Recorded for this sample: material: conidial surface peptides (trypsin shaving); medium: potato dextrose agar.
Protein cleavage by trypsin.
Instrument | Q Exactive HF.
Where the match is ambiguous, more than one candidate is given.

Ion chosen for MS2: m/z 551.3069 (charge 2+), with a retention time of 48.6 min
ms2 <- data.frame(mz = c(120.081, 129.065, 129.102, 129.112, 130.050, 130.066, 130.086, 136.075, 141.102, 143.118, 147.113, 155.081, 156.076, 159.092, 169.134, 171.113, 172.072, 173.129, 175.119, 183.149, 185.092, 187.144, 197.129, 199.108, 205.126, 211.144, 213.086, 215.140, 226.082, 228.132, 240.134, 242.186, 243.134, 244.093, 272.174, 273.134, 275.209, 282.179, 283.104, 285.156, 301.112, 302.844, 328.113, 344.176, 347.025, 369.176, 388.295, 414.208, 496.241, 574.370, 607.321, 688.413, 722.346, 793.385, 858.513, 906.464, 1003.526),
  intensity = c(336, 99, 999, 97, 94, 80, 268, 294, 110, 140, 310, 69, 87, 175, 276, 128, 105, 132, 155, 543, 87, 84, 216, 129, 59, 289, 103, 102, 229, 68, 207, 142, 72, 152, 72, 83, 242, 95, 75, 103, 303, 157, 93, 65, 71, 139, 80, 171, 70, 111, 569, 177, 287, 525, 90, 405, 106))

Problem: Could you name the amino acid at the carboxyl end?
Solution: Lysine, i.e. K.

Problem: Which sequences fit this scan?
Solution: [Acetyl]-SNGLNWLKK
How sure: very high
Next best: none

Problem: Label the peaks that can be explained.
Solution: y1 at 147.11 | y2 at 275.21 | y3 at 388.30 | y4 at 574.37 | y5 at 688.41 | y7 at 858.51 | b1 at 130.05 | b2 at 244.09 | b3 at 301.11 | y1-H2O at 129.10 | y1-NH3 at 130.09 | b2-H2O at 226.08 | b3-H2O at 283.10 | internal NGL at 285.16 | imm(W) at 159.09